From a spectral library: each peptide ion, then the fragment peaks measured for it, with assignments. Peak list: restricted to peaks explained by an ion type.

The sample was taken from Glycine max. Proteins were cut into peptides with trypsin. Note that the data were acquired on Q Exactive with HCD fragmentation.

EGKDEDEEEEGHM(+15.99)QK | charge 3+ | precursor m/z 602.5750
> (129.10,100%) = y1-H2O
> (130.09,29%) = y1-NH3
> (147.11,15%) = y1
> (186.12,12%) = internal GK
> (217.08,11%) = internal DE-CO
> (245.08,35%) = internal DE
> (308.65,15%) = y5^2+
> (358.21,15%) = y3-CH4SO
> (412.18,25%) = b4-H2O
> (422.21,32%) = y3
> (428.68,13%) = y7-H2O^2+
> (502.21,11%) = y8^2+
> (541.23,31%) = b5-H2O
> (552.29,26%) = y5-CH4SO
> (559.26,15%) = y4
> (559.56,14%) = y14^3+
> (596.57,57%) = precursor-H2O^3+
> (596.91,83%) = precursor-H2O^3+ isotope
> (616.29,52%) = y5
> (656.25,53%) = b6-H2O
> (681.33,15%) = y6-CH4SO
> (688.76,12%) = y11^2+
> (745.33,39%) = y6
> (746.28,15%) = y12^2+
> (785.29,38%) = b7-H2O
> (803.31,23%) = b7
> (810.37,26%) = y7-CH4SO
> (874.37,11%) = y7
> (914.34,14%) = b8-H2O
> (932.35,15%) = b8
Confidence in the match: almost certain

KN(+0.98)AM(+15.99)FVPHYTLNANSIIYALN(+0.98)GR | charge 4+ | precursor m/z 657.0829
> (202.08,6%) = internal NS
> (232.14,97%) = y2
> (235.11,9%) = internal YA
> (244.13,9%) = b2
> (330.14,10%) = y3-NH3
> (347.17,40%) = y3
> (443.22,6%) = y4-NH3
> (460.25,54%) = y4
> (531.29,57%) = y5
> (694.35,100%) = y6
> (708.34,10%) = b6
> (717.35,9%) = b12^2+
> (752.86,17%) = b13^2+
> (807.43,72%) = y7
> (809.89,17%) = b14^2+
> (844.40,40%) = b15-H2O^2+
> (853.40,18%) = b15^2+
> (966.49,6%) = b17^2+
Confidence in the match: highly likely